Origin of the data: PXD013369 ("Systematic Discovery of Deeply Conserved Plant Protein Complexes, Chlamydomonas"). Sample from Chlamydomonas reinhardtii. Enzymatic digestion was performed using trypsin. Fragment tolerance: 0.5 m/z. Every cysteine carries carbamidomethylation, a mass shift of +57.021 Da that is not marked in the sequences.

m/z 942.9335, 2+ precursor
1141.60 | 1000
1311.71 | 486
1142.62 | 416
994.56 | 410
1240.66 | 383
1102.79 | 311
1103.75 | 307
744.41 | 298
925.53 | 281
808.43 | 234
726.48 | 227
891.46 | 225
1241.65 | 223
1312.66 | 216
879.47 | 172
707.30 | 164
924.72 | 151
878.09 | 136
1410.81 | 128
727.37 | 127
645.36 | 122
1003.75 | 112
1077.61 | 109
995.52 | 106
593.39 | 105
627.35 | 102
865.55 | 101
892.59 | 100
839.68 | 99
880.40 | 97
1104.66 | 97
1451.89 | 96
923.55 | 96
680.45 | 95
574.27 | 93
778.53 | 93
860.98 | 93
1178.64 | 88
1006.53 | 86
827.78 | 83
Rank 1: SDSGQVAVFDATNTTESR
P(correct): 99%
Calculated monoisotopic mass: 1883.8497 Da
Precursor error: +1.4 ppm
Intensity explained: 71%
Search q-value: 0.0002
Measured neutral mass: 1883.852 Da
Peak identities:
574.27  b6
593.39  y5
627.35  b7-H2O
645.36  b7
707.30  y6
726.48  b8-H2O
744.41  b8
808.43  y7
879.47  y8
880.40  y8 M+1
891.46  b9
892.59  b9 M+1
994.56  y9
995.52  y9 M+1
1006.53  b10
1077.61  b11
1141.60  y10
1142.62  y10 M+1
1178.64  b12
1240.66  y11
1241.65  y11 M+1
1311.71  y12
1312.66  y12 M+1
1410.81  y13